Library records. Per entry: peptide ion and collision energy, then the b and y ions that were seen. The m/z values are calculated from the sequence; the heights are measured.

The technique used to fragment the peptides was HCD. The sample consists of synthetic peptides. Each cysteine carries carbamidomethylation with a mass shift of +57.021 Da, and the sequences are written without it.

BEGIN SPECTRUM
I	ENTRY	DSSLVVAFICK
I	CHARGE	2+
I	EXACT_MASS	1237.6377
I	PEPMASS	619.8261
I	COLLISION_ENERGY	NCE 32
Mass	abundance	Ion
147.113	7	y1
203.066	11	b2
290.098	28	b3
307.143	69	y2
369.204	1	y6²⁺
403.182	24	b4
418.739	1	y7²⁺
420.228	28	y3
502.251	11	b5
567.296	33	y4
601.319	2	b6
638.333	56	y5
672.356	1	b7
737.401	100	y6
819.425	2	b8
836.470	74	y7
949.554	14	y8
1036.586	10	y9
END SPECTRUM

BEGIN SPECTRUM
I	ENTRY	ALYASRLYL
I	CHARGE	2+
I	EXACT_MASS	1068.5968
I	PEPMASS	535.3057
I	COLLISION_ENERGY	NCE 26
Mass	abundance	Ion
132.102	8	y1
185.128	30	b2
295.165	8	y2
331.685	2	b6²⁺
348.192	11	b3
388.227	1	b7²⁺
408.249	1	y3
419.229	2	b4
443.245	25	y7²⁺
469.758	1	b8²⁺
499.787	2	y8²⁺
506.261	1	b5
564.350	3	y4
651.382	33	y5
662.362	5	b6
722.420	56	y6
775.446	17	b7
885.483	100	y7
938.509	9	b8
998.567	1	y8
END SPECTRUM

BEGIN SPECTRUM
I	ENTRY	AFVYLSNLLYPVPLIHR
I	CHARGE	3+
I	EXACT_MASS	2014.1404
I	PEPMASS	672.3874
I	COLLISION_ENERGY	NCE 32
Mass	abundance	Ion
175.119	7	y1
219.113	54	b2
269.677	1	y4²⁺
312.178	6	y2
318.181	11	b3
318.203	10	y5²⁺
367.737	1	y6²⁺
416.264	5	y7²⁺
425.262	6	y3
481.245	4	b4
497.795	6	y8²⁺
538.346	3	y4
594.329	3	b5
635.399	59	y5
667.901	1	y11²⁺
681.361	1	b6
711.417	2	y12²⁺
734.467	4	y6
767.959	1	y13²⁺
795.404	3	b7
831.520	100	y7
849.490	3	y14²⁺
899.025	1	y15²⁺
908.488	7	b8
994.583	38	y8
1021.572	2	b9
1107.667	14	y9
1184.635	1	b10
1220.751	2	y10
1334.794	1	y11
1421.826	2	y12
1534.910	1	y13
END SPECTRUM

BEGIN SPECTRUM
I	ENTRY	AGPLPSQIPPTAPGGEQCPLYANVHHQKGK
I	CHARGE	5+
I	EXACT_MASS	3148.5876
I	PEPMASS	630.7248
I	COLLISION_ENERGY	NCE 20
Mass	abundance	Ion
129.066	2	b2
147.113	1	y1
226.119	4	b3
339.203	8	b4
394.544	1	y10³⁺
417.241	1	y7²⁺
436.255	1	b5
464.590	17	y12³⁺
474.262	1	y8²⁺
509.781	3	y9²⁺
517.933	4	y13³⁺
523.287	2	b6
560.619	3	y14³⁺
591.312	17	y10²⁺
641.648	1	y17³⁺
647.854	4	y11²⁺
651.346	15	b7
673.999	40	y18³⁺
696.381	100	y12²⁺
697.678	3	y19³⁺
731.360	1	y20³⁺
734.406	2	y6
763.711	15	y21³⁺
764.430	35	b8
776.396	14	y13²⁺
796.062	24	y22³⁺
840.425	3	y14²⁺
1010.495	2	y18²⁺
1096.537	1	y20²⁺
1130.620	7	b12
END SPECTRUM